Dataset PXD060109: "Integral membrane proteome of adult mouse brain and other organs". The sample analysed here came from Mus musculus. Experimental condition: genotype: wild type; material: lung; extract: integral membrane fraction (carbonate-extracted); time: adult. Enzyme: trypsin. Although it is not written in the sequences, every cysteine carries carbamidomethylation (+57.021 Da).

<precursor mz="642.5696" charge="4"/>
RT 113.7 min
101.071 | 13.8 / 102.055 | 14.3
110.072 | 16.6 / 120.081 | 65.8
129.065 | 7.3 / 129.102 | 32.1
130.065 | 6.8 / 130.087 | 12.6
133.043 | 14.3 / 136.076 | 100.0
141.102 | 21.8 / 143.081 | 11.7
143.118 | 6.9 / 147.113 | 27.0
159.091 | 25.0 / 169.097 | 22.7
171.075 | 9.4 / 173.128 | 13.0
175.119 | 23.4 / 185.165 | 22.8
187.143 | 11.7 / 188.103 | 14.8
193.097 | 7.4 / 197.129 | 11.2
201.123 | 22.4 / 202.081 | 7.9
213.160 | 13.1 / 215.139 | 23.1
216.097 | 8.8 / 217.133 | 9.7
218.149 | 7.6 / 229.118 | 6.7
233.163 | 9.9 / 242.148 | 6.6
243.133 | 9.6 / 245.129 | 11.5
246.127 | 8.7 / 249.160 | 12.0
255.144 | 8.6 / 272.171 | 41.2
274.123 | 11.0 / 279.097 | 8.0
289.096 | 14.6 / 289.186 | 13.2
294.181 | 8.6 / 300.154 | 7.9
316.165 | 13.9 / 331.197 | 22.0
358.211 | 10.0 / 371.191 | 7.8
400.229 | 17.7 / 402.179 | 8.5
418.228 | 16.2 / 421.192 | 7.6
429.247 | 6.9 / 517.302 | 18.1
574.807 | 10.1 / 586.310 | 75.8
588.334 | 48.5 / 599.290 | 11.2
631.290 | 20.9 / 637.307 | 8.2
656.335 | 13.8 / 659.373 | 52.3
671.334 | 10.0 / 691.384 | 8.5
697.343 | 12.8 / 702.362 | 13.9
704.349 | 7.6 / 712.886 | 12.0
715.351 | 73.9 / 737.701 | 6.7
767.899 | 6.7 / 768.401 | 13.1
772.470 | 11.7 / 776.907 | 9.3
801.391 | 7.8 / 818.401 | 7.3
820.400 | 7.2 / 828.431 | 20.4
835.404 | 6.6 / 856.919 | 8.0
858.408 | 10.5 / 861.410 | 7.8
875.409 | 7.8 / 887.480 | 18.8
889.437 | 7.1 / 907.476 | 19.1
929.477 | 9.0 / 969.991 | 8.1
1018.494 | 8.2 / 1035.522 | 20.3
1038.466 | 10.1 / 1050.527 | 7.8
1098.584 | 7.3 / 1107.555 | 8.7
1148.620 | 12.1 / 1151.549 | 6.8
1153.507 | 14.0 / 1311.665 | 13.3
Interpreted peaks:
101.071	imm Q
102.055	imm E
110.072	imm H
120.081	imm F
133.043	imm C(cam)
141.102	a2
159.091	imm W
169.097	b2
175.119	y1
255.144	y2-NH3
272.171	y2
316.165	b3
358.211	internal PFL
400.229	y3
421.192	internal FLC
429.247	b4
586.310	y4
697.343	y5-H2O
702.362	b6
715.351	y5
820.400	y14++
828.431	y6
861.410	b16-H2O++
929.477	y7
Putative peptide: APFLCLPEAHKDMGATLEWQPR
Confidence: 99%
Calculated monoisotopic mass: 2566.2461 Da
Error: +1.2 ppm
Intensity explained: 34%
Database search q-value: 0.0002
Source protein: Endoglin (Eng, Q63961)
Location: 180-201
Neutral mass: 2566.249 Da
Residues the ladder does not order: A1-P2, C5-L6, P7-E8, A9-A15